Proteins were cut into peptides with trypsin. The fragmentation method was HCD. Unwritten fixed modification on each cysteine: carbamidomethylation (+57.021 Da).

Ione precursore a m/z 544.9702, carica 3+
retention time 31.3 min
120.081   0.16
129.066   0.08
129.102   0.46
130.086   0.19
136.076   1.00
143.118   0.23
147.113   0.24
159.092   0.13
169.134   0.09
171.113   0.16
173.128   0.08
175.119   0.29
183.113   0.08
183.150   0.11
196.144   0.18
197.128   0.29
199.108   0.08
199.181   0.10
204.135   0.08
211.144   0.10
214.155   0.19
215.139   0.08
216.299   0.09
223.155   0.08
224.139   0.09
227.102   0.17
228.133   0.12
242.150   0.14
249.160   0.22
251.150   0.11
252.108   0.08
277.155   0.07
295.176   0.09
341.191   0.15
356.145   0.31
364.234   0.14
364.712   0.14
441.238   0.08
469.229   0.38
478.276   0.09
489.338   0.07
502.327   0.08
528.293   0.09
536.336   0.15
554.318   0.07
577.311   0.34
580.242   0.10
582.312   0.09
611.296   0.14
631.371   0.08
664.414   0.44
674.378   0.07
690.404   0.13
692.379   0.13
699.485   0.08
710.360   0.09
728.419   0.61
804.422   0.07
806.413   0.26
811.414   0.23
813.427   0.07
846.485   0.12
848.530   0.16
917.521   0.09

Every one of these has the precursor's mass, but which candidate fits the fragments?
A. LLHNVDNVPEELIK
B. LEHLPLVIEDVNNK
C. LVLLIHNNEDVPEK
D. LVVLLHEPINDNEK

Answer: A (LLHNVDNVPEELIK). b and y ions with a match: 9 for A, 1 for B, 1 for C and 1 for D.

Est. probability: 99%
Peak identities: 147.113 is y1, 502.327 is y4, 631.371 is y5, 728.419 is y6, 364.712 is y6^2, 364.234 is b3, 478.276 is b4, 692.379 is b6, 806.413 is b7, 129.102 is y1-H2O, 130.086 is y1-NH3, 199.181 is a2